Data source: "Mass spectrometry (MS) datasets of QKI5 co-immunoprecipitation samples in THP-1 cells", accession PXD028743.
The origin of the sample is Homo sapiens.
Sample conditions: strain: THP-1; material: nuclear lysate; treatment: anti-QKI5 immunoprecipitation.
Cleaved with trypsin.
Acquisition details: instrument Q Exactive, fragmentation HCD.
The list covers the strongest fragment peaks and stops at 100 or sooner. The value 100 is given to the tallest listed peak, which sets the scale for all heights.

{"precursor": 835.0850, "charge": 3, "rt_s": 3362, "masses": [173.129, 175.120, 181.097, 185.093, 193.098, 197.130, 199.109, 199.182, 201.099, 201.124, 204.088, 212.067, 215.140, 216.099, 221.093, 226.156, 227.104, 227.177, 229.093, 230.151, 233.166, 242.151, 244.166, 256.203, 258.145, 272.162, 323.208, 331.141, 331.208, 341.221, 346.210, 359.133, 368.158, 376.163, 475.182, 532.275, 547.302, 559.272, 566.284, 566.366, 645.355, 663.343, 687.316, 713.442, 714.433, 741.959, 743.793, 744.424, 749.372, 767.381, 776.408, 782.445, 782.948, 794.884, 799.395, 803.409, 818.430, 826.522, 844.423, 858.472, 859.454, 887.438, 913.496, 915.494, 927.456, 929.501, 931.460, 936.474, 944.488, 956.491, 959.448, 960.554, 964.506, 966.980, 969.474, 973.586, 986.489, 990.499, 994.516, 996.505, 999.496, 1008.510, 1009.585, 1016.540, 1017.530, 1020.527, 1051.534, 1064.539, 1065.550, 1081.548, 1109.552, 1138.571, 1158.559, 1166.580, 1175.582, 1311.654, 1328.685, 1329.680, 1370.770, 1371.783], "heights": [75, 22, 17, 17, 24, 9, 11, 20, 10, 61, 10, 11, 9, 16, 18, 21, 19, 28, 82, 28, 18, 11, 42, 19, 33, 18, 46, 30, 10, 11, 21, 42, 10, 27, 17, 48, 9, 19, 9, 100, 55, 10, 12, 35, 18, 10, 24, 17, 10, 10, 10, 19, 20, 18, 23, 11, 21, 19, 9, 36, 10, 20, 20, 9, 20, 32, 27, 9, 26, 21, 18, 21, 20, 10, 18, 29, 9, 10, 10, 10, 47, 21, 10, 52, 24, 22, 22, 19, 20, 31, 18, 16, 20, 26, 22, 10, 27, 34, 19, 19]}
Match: (cam)-NGFIQSLKDDPSQSANVLGEAQK
How sure: moderate, 65%
Ions assigned: 346.21 is y3 +AQK | 532.28 is y5 +GE | 645.36 is y6 +L | 744.42 is y7 +V | 858.47 is y8 +N | 929.50 is y9 +A | 1016.54 is y10 +S | 1328.69 is y13 +PSQ | 1064.54 is y20++ | 1166.58 is y22++ +GF | 229.09 is b2 +(cam)-NG | 376.16 is b3 +F | 1175.58 is b10 | 986.49 is b18++ | 258.15 is y2-NH3 | 999.50 is y10-NH3 | 1311.65 is y13-NH3 | 212.07 is b2-NH3 | 359.13 is b3-NH3 | 687.32 is b6-NH3 | 799.40 is b7-H2O | 1158.56 is b10-NH3 | 201.10 is a2 | 1329.68 is y13 isotope